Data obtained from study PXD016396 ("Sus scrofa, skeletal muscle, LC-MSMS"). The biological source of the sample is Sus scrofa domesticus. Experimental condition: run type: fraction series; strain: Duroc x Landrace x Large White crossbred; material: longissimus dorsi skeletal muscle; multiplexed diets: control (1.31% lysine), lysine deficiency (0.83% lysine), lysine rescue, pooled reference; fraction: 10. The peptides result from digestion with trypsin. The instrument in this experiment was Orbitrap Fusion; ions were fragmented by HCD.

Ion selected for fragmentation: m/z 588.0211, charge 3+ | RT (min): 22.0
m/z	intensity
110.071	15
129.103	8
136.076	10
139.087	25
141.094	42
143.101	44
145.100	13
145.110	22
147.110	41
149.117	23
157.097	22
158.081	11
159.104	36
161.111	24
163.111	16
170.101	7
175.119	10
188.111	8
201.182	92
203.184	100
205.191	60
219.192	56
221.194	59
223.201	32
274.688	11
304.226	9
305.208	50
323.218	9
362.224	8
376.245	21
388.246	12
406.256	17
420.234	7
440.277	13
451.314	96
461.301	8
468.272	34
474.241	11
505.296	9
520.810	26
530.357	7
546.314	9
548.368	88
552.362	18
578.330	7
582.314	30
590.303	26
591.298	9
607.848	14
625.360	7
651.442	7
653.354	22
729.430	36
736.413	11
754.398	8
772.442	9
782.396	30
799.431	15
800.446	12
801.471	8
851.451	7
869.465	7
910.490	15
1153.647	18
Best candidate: [iTRAQ8plex]-YNAEK[iTRAQ8plex]PK[iTRAQ8plex], 0.99
Chemical formula: C59[13C]21H132N19[15N]3O21
Calculated mass: 1761.0553 Da
Intensity explained: 27%
Residues whose order the peaks leave open: none
Peak identities:
- 136.076: Y immonium
- 274.688: y2++
- 305.208: intact tag
- 440.277: a1
- 451.314: y1
- 468.272: b1
- 530.357: y2-H2O
- 548.368: y2
- 582.314: b2
- 607.848: b5++
- 625.360: a3
- 653.354: b3
- 754.398: a4
- 782.396: b4